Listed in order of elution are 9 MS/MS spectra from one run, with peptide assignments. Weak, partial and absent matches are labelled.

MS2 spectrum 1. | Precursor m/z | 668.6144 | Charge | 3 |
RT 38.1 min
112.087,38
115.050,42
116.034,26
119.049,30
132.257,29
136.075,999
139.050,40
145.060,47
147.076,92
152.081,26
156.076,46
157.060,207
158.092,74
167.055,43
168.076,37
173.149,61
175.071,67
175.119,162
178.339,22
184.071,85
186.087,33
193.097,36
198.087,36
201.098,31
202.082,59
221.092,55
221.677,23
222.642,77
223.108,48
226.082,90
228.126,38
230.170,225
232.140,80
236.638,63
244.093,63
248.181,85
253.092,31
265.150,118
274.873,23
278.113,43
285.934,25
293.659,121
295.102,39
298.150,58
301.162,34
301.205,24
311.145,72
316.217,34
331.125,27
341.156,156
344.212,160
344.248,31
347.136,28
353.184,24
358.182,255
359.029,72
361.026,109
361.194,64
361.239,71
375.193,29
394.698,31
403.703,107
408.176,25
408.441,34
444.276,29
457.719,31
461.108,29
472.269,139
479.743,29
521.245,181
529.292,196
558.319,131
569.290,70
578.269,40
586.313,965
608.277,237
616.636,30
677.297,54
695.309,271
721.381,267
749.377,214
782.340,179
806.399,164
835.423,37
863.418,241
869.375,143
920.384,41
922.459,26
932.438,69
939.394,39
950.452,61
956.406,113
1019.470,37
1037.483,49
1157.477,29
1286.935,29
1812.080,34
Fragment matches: y1 +R at 175.119, y2 +G at 232.140, b1 +[+229.1629]-N at 344.212, b2 +Q at 472.269, b3 +G at 529.292, b4 +G at 586.313, b5 +Y at 749.377, b6 +G at 806.399, b7 +G at 863.418, b8 +S at 950.452, b9 +S at 1037.483, y1-NH3 at 158.092, y3-H3PO4 at 301.162, y4-H3PO4 at 358.182, y5-H3PO4 at 521.245, y6-H3PO4 at 608.277, y7-H3PO4 at 695.309, y8-H3PO4 at 782.340, y9-H3PO4 at 869.375, y10-H3PO4 at 956.406, y13-H3PO4 at 1157.477, b4-NH3 at 569.290, b8-H2O at 932.438, b9-H2O at 1019.470, a1 at 316.217, a2 at 444.276, a4 at 558.319, a5 at 721.381, a7 at 835.423, a8 at 922.459, int GG at 115.050, int GS at 145.060, int SS-CO at 147.076, int SS-H2O at 157.060, int SS at 175.071, int GGS-H2O at 184.071, int QG at 186.087, int GY-CO at 193.097, int GGS at 202.082, int GY at 221.092, int GGY at 278.113, immonium R-NH3 at 112.087, immonium Y at 136.075, intact tag at 230.170
Top candidate: [+229.1629]-NQGGYGGSSSSSSYGS[+79.9663]GR
Assignment confidence: 0.99
Not ruled out: -
Formula: C74[13C]4H120N24[15N]O35P | Calculated monoisotopic mass: 2002.8221 Da | Share of listed intensity explained: 72% | Backbone bonds with an ion: 11 of 17

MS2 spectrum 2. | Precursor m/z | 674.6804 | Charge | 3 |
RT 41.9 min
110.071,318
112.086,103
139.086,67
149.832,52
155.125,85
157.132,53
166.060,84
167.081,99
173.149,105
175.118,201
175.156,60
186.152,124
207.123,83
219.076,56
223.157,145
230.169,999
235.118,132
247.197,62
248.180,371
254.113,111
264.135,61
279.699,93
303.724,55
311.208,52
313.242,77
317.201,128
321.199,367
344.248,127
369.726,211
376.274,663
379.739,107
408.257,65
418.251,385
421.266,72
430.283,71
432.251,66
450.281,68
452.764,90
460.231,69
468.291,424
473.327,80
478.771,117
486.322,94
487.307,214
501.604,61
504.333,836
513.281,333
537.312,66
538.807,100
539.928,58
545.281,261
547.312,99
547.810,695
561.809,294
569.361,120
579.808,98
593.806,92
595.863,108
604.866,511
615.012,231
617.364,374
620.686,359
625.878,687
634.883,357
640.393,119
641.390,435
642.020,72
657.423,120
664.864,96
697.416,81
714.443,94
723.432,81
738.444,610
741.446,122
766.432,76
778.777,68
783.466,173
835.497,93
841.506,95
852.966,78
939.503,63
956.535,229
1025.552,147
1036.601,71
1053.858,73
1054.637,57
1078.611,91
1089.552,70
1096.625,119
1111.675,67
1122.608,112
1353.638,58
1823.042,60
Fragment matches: y1 +K[+229.1629] at 376.274, y2 +Q at 504.333, y3 +H at 641.390, y3 2+ at 321.199, y4 +P at 738.444, y4 2+ at 369.726, y5 +P at 835.497, y5 2+ at 418.251, b4 at 657.423, b5 2+ +T at 379.739, y2-H2O at 486.322, y2-NH3 at 487.307, y6-H3PO4 2+ at 452.764, b3-NH3 at 569.361, b4-NH3 at 640.393, b5-NH3 at 741.446, b6-CH4SO at 841.506, b7-CH4SO at 956.535, b8-H3PO4 at 1089.552, b8-H3PO4 2+ at 545.281, b9-H3PO4 2+ at 593.806, precursor-H3PO4 3+ at 642.020, int PPHQ at 460.231, immonium H at 110.071, immonium R-NH3 at 112.086, intact tag at 230.169
Top candidate: [+229.1629]-RSLATM[+15.9949]DS[+79.9663]PPHQK[+229.1629]
Assignment confidence: 0.99
Not ruled out: -
Formula: C77[13C]8H143N22[15N]2O28PS | Calculated monoisotopic mass: 2021.0171 Da | Share of listed intensity explained: 42% | Backbone bonds with an ion: 7 of 12

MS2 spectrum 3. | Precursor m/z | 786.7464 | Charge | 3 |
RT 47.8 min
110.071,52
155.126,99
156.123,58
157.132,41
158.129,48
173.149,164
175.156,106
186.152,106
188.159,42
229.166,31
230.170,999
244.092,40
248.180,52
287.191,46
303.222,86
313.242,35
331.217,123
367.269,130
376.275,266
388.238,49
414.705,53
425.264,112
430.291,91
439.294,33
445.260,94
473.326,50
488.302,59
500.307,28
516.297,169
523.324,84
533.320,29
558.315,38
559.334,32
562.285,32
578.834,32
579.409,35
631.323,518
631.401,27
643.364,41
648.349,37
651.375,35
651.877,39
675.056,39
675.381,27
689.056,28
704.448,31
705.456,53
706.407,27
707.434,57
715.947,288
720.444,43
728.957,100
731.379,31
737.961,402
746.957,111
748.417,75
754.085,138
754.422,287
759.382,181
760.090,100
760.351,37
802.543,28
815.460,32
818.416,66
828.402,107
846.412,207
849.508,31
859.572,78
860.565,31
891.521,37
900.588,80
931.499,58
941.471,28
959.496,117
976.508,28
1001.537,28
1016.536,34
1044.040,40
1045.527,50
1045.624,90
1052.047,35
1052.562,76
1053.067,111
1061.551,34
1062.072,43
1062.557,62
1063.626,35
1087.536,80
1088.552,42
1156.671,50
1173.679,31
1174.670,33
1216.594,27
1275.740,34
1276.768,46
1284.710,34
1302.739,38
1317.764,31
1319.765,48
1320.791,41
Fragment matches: y1 +K[+229.1629] at 376.275, y2 2+ +K[+229.1629] at 367.269, b1 +[+229.1629]-T at 331.217, b2 +G at 388.238, b3 +G at 445.260, b4 +A at 516.297, b5 +D at 631.323, b6 +Q at 759.382, b7 +S at 846.412, b8 +L at 959.496, y4-H3PO4 at 859.572, y4-H3PO4 2+ at 430.291, y6-H3PO4 2+ at 523.324, y8-H3PO4 2+ at 651.375, b7-H2O at 828.402, a1 at 303.222, a4 at 488.302, a7 at 818.416, a8 at 931.499, precursor-H3PO4 3+ at 754.085, int GAD at 244.092, intact tag at 230.170, y8-H3PO4 2+ isotope at 651.877, precursor-H3PO4 3+ isotope at 754.422
Top candidate: [+229.1629]-TGGADQSLQQGEGS[+79.9663]K[+229.1629]K[+229.1629]
Assignment confidence: 0.99
Not ruled out: -
Formula: C87[13C]12H168N24[15N]3O36P | Calculated monoisotopic mass: 2357.2197 Da | Share of listed intensity explained: 48% | Backbone bonds with an ion: 10 of 15

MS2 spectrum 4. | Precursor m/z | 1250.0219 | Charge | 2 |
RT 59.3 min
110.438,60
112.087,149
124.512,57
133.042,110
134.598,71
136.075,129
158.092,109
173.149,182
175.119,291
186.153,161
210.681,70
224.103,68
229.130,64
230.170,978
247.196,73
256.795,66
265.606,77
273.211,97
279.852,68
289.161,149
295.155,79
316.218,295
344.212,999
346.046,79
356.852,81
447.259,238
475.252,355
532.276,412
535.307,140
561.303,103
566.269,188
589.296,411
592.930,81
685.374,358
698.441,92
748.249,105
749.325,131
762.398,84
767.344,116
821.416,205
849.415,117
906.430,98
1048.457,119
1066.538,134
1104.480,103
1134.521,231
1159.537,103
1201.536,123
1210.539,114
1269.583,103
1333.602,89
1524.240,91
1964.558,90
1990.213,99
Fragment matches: y1 +R at 175.119, y3 +GG at 289.161, y6 +GGY at 566.269, y9 +GGS at 767.344, b1 +[+229.1629]-N at 344.212, b2 +M at 475.252, b3 +G at 532.276, b4 +G at 589.296, b6 +PY at 849.415, b7 +G at 906.430, b10 +GGN at 1134.521, y1-NH3 at 158.092, y9-H2O at 749.325, y14-H3PO4 at 1104.480, a1 at 316.218, a2 at 447.259, a4 at 561.303, a6 at 821.416, immonium R-NH3 at 112.087, immonium Y at 136.075, intact tag at 230.170
Top candidate: [+229.1629]-NMGGPYGGGNYGPGGS[+79.9663]GGSGGYGGR
Assignment confidence: 0.65
Not ruled out: [+229.1629]-NMGGPYGGGNYGPGGSGGS[+79.9663]GGYGGR (prob. 0.30); [+229.1629]-NMGGPYGGGNY[+79.9663]GPGGSGGSGGYGGR (prob. 0.05)

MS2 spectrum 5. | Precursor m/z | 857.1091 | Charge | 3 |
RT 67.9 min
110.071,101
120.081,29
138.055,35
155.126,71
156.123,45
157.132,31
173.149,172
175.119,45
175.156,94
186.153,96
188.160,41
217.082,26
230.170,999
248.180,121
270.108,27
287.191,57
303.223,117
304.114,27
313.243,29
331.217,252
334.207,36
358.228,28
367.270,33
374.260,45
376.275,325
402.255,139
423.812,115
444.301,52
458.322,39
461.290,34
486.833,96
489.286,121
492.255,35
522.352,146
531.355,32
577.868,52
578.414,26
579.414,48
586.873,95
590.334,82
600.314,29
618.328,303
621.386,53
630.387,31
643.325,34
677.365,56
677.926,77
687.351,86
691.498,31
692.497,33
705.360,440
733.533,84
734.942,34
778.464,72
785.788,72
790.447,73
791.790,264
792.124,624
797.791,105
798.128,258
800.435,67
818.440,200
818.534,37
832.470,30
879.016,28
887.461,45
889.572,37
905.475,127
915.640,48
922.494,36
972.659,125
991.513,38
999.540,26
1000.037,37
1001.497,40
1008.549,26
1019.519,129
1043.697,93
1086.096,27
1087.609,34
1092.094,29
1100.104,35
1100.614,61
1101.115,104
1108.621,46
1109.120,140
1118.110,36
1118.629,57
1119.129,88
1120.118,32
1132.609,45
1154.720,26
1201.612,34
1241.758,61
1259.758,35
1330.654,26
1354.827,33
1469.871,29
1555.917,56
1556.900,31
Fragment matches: y1 +K[+229.1629] at 376.275, y2 +K[+229.1629] at 733.533, y2 2+ at 367.270, y3 2+ +I at 423.812, b1 +[+229.1629]-T at 331.217, b2 +A at 402.255, b3 +S at 489.286, b4 +E at 618.328, b5 +S at 705.360, b6 +I at 818.440, b7 +S at 905.475, b8 +N at 1019.519, b9 +L at 1132.609, y4-H3PO4 at 915.640, y4-H3PO4 2+ at 458.322, y5-H3PO4 at 972.659, y5-H3PO4 2+ at 486.833, y6-H3PO4 at 1043.697, y6-H3PO4 2+ at 522.352, y7-H3PO4 2+ at 586.873, b4-H2O at 600.314, b5-H2O at 687.351, b6-H2O at 800.435, b7-H2O at 887.461, a1 at 303.223, a2 at 374.260, a3 at 461.290, a4 at 590.334, a5 at 677.365, a6 at 790.447, int SES at 304.114, intact tag at 230.170
Top candidate: [+229.1629]-TASESISNLS[+79.9663]EAGS[+79.9663]IK[+229.1629]K[+229.1629]
Assignment confidence: 0.98
Not ruled out: -
Formula: C95[13C]12H186N23[15N]3O41P2 | Calculated monoisotopic mass: 2568.3058 Da | Share of listed intensity explained: 51% | Backbone bonds with an ion: 12 of 16

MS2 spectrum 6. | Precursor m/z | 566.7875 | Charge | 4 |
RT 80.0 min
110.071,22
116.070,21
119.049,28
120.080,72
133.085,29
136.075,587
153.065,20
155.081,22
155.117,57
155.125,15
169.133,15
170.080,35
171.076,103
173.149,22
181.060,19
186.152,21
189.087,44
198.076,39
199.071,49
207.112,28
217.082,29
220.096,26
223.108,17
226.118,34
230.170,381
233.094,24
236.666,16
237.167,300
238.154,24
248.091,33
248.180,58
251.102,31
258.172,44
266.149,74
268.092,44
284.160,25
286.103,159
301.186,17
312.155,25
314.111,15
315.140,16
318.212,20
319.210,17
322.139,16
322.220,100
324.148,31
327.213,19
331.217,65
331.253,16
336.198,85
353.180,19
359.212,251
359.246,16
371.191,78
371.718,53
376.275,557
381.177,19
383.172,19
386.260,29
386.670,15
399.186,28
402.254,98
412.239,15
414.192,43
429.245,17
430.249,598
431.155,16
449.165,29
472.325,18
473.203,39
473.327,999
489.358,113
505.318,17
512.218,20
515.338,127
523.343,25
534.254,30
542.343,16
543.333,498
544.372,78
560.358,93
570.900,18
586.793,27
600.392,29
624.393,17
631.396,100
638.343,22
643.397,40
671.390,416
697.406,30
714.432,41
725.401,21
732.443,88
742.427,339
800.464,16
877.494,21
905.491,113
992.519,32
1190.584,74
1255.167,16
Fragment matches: y1 +K[+229.1629] at 376.275, y2 +P at 473.327, y2 2+ at 237.167, y4 +SA at 631.396, y5 +T at 732.443, b1 +[+229.1629]-E at 359.212, b2 +A at 430.249, b3 +I at 543.333, b4 +Q at 671.390, b5 +A at 742.427, b6 +Y at 905.491, b7 +S at 992.519, y1-NH3 at 359.246, y5-H2O at 714.432, b2-H2O at 412.239, b5-NH3 at 725.401, b9-H3PO4 at 1190.584, a1 at 331.217, a2 at 402.254, a3 at 515.338, a4 at 643.397, a6 at 877.494, int TS-H2O at 171.076, int TS at 189.087, int SE-H2O at 199.071, int SE at 217.082, int YS-CO at 223.108, int MT at 233.094, int YS at 251.102, int AYS at 322.139, immonium Y at 136.075, intact tag at 230.170
Top candidate: [+229.1629]-EAIQAYSES[+79.9663]LMTSAPK[+229.1629]
Assignment confidence: 0.85
Not ruled out: [+229.1629]-EAIQAYS[+79.9663]ESLMTSAPK[+229.1629] (prob. 0.10)
Formula: C90[13C]8H161N20[15N]2O34PS | Calculated monoisotopic mass: 2263.1213 Da | Share of listed intensity explained: 72% | Backbone bonds with an ion: 11 of 15

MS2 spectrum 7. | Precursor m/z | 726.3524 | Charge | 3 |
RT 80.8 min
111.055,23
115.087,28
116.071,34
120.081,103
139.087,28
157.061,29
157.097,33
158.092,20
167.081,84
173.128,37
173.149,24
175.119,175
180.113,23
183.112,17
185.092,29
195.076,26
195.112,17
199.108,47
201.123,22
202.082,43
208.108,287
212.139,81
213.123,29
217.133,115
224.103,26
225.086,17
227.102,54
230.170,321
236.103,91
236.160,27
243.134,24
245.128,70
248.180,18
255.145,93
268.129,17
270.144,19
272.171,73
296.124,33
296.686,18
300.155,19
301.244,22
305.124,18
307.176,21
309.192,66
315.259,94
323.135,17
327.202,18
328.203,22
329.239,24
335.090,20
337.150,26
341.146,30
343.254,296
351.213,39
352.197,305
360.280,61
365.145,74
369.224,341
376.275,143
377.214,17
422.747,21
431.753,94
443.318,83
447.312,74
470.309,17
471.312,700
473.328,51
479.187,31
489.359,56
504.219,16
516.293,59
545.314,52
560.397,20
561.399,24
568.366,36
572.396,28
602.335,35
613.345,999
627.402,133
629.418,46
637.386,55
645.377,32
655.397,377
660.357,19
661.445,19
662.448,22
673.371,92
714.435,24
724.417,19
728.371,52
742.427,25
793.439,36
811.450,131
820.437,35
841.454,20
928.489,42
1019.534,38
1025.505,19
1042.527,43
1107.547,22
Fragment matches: y1 +R at 175.119, y2 +P at 272.171, y3 +P at 369.224, y4 +F at 516.293, y5 +P at 613.345, y5 2+ at 307.176, y6 +D at 728.371, y7 +L at 841.454, y8 +S at 928.489, y9 +N at 1042.527, b1 +[+229.1629]-L at 343.254, b2 +Q at 471.312, b3 +P at 568.366, b4 +S at 655.397, b5 +S at 742.427, y1-NH3 at 158.092, y2-NH3 at 255.145, y3-H2O at 351.213, y3-NH3 at 352.197, y9-NH3 at 1025.505, b4-H2O at 637.386, b5-H2O at 724.417, b6-H3PO4 at 811.450, a1 at 315.259, a2 at 443.318, a4 at 627.402, a5 at 714.435, int PS-CO at 157.097, int PS-H2O at 167.081, int SL-CO at 173.128, int SL-H2O at 183.112, int PS at 185.092, int PP at 195.112, int PE-CO at 199.108, int SL at 201.123, int NS at 202.082, int PF-CO at 217.133, int PE at 227.102, int PF at 245.128, int PEN-H2O at 323.135, int PEN at 341.146, immonium F at 120.081, intact tag at 230.170
Top candidate: [+229.1629]-LQPSSS[+79.9663]PENSLDPFPPR
Assignment confidence: 0.98
Not ruled out: -
Formula: C90[13C]4H147N23[15N]O33P | Calculated monoisotopic mass: 2176.0405 Da | Share of listed intensity explained: 70% | Backbone bonds with an ion: 14 of 16

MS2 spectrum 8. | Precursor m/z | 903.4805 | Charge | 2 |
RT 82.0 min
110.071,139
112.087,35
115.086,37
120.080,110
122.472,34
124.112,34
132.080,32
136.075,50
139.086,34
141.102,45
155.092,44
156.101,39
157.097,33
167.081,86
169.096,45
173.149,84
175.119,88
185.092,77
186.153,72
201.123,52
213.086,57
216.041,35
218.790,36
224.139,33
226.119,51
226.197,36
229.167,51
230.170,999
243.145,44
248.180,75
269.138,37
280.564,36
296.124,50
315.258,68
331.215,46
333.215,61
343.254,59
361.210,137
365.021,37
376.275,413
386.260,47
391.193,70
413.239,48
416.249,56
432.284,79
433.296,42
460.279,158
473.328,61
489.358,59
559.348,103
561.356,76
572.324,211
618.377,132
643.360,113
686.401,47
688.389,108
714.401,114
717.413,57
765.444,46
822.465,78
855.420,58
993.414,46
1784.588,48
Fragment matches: y1 +K[+229.1629] at 376.275, y2 +I at 489.358, b1 +[+229.1629]-M at 361.210, b2 +V at 460.279, b3 +V at 559.348, b4 +E at 688.389, a1 at 333.215, a2 at 432.284, immonium Y at 136.075, intact tag at 230.170
Top candidate: [+229.1629]-MVVES[+79.9663]AYEVIK[+229.1629]
Assignment confidence: 0.80
Not ruled out: [+229.1629]-MVVESAY[+79.9663]EVIK[+229.1629] (prob. 0.15)

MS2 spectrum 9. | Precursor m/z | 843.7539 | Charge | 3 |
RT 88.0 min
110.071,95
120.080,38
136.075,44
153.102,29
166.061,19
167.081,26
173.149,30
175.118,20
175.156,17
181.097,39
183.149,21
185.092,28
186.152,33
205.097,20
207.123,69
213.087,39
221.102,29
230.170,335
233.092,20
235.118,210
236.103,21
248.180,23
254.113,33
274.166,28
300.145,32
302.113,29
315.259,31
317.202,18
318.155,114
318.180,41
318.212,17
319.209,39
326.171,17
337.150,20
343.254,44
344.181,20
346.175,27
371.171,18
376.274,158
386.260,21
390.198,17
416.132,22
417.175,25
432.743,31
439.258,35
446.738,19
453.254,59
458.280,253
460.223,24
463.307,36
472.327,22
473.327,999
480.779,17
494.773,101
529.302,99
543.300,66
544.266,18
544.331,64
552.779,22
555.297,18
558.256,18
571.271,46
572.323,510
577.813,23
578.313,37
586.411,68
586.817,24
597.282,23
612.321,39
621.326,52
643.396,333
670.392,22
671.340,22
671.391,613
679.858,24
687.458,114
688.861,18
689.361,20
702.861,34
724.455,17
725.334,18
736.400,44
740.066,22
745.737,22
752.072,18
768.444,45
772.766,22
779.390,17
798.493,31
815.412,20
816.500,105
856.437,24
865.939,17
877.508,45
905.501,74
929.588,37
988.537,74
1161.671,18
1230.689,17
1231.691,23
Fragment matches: y1 +K[+229.1629] at 376.274, y2 +P at 473.327, y3 +L at 586.411, y4 +T at 687.458, y5 +E at 816.500, y6 +I at 929.588, b1 +[+229.1629]-L at 343.254, b2 +D at 458.280, b3 +N at 572.323, b4 +V at 671.391, b5 +P at 768.444, b6 +H at 905.501, b6 2+ at 453.254, y5-H2O at 798.493, y8-H3PO4 at 1161.671, y8-H2O 2+ at 621.326, b3-NH3 at 555.297, b7-H3PO4 at 988.537, b7-H3PO4 2+ at 494.773, b8-H3PO4 2+ at 543.300, b9-H3PO4 2+ at 586.817, a1 at 315.259, a3 at 544.331, a4 at 643.396, a6 at 877.508, int PS-H2O at 167.081, int PS at 185.092, int PH-CO at 207.123, int PH at 235.118, int IET-H2O at 326.171, int IET at 344.181, int PHT[+79.9663] at 416.132, immonium H at 110.071, immonium Y at 136.075, intact tag at 230.170
Top candidate: [+229.1629]-LDNVPHT[+79.9663]PSS[+79.9663]YIETLPK[+229.1629]
Assignment confidence: 0.85
Not ruled out: [+229.1629]-LDNVPHT[+79.9663]PS[+79.9663]SYIETLPK[+229.1629] (prob. 0.10)
Formula: C102[13C]8H177N23[15N]2O38P2 | Calculated monoisotopic mass: 2528.2371 Da | Share of listed intensity explained: 73% | Backbone bonds with an ion: 12 of 16

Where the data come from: The sample comes from Homo sapiens. Phosphoproteomics of three human biliary tract cancer cell lines treated briefly with the LAT1 inhibitor JPH203 versus untreated controls. Cells were treated for 15 or 30 minutes to find immediate phosphorylation signaling changes. Sample conditions: material: biliary tract cancer cells; strain: KKU-100; time: 15 min; extract: Fe(III)-IMAC phosphopeptide enrichment. Proteolysis: trypsin. For these measurements the instrument was Q Exactive.